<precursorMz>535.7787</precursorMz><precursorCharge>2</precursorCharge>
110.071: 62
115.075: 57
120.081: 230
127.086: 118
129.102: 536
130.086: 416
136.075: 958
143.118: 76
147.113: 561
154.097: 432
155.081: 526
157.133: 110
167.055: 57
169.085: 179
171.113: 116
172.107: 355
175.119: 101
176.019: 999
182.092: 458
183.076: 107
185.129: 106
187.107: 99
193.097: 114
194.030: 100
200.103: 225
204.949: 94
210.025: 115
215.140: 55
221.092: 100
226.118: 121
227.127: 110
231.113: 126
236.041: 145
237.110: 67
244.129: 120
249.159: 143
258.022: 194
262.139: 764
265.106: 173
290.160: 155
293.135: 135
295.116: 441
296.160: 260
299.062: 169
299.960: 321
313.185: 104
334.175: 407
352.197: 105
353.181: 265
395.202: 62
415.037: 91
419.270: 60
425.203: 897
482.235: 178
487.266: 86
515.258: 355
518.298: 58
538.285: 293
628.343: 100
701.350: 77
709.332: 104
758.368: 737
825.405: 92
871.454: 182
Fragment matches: 129.102: y1-H2O+, 130.086: y1-NH3+, 136.075: imm Y, 143.118: int LG-CO, 147.113: y1+, 157.133: int AL-CO, 171.113: int LG, 172.107: a2+, 182.092: b2-H2O+, 183.076: b2-NH3+, 185.129: int AL, 193.097: int GY-CO, 200.103: b2+, 221.092: int GY, 244.129: y2-H2O+, 262.139: y2+, 296.160: b3-NH3+, 313.185: b3+, 334.175: int LGY, 352.197: b4-H2O+, 353.181: b4-NH3+, 425.203: y3+, 515.258: b5-H2O+, 538.285: y4+, 628.343: b6-H2O+, 701.350: y5+, 758.368: y6+, 871.454: y7+
Match: QALGYIYDK (0.99)
Elemental formula: C50H75N11O15
Calculated mass: 1069.5444 Da
Cleavages seen: 7 of 8
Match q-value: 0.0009
Organism: Synechococcus elongatus
Measured neutral mass: 1069.543 Da
Residues the ladder does not order: Q1-A2

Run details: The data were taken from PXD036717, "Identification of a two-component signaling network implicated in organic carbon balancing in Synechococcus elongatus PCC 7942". Taxonomy: Synechococcus elongatus PCC 7942 = FACHB-805. Sample details: strain: PCC 7942; material: cells; genotype: sucrose export strain (CscB-SPS); extract: streptavidin-enriched biotinylated proteins; comparison: ManS-APEX2 bait versus parent strain without fusion. Proteolytic enzyme: trypsin. Source instrument: Q Exactive. The software merged each recognised isotope cluster into one peak at charge 1.